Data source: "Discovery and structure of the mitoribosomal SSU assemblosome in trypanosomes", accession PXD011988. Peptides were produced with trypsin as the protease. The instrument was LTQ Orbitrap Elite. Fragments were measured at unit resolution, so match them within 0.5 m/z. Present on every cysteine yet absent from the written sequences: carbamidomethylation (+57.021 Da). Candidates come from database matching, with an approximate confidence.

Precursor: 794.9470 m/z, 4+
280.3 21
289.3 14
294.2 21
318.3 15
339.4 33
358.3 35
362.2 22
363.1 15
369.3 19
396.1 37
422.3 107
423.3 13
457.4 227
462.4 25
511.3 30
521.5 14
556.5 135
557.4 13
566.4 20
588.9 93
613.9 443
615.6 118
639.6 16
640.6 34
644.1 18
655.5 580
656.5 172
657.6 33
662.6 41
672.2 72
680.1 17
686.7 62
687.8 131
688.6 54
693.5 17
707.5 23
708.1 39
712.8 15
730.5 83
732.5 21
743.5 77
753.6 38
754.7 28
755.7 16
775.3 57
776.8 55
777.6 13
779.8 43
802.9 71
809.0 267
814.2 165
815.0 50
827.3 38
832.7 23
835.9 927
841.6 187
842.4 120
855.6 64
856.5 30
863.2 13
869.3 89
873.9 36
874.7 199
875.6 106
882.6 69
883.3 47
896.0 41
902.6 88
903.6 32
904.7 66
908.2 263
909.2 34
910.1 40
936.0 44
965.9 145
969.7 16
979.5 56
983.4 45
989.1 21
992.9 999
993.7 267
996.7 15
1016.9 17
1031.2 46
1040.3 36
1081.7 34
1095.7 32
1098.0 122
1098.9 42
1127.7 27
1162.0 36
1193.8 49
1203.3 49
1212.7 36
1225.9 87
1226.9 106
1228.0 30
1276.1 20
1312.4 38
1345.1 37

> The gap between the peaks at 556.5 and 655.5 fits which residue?
The residue matching the gap of 99.0 is valine (V), residue mass 99.1.

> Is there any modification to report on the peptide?
No, none.

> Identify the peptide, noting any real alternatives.
RLNQAEAEGIFLAGRPFIPLQTVVVPQGR
Confidence: confident, 98%

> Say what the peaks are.
- 457.4: y4
- 556.5: y5
- 655.5: y6
- 855.6: y8
- 1193.8: y11
- 882.6: y16++
- 588.9: y16+++
- 615.6: b11++
- 814.2: b15++
- 992.9: b18++
- 1098.0: b20++
- 1162.0: b21++
- 835.9: b23-H2O+++
- 557.4: y5 isotope
- 656.5: y6 isotope
- 856.5: y8 isotope

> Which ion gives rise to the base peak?
m/z 992.9 is assigned as b18++, that is, the first 18 residues (RLNQAEAEGIFLAGRPFI), charge 2+.